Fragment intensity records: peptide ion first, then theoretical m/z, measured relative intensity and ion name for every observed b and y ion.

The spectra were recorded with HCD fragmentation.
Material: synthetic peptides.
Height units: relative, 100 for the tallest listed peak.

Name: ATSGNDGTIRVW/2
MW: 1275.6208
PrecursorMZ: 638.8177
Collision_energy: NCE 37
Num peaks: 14
173.092 20 b2
205.097 15 y1
304.166 8 y2
317.146 1 b4
460.267 35 y3
573.351 30 y4
674.398 19 y5
731.420 100 y6
846.447 35 y7
960.490 17 y8
973.470 5 b10
1017.511 30 y9
1104.543 40 y10
1205.591 1 y11

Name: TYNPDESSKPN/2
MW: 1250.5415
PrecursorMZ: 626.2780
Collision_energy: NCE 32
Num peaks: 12
230.114 36 y2
265.118 57 b2
358.208 14 y3
379.161 16 b3
437.201 41 y8²⁺
445.241 14 y4
494.223 14 y9²⁺
532.273 16 y5
661.315 19 y6
776.342 17 y7
873.395 100 y8
987.438 28 y9

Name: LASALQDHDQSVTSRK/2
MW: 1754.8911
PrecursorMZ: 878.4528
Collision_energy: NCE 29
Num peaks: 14
272.160 20 b3
343.198 40 b4
491.294 20 y4
650.816 20 y11²⁺
699.367 40 b7
707.358 60 y12²⁺
742.876 40 y13²⁺
786.392 100 y14²⁺
821.911 20 y15²⁺
920.480 60 y8
951.453 40 b9
1057.538 100 y9
1172.565 80 y10
1300.624 80 y11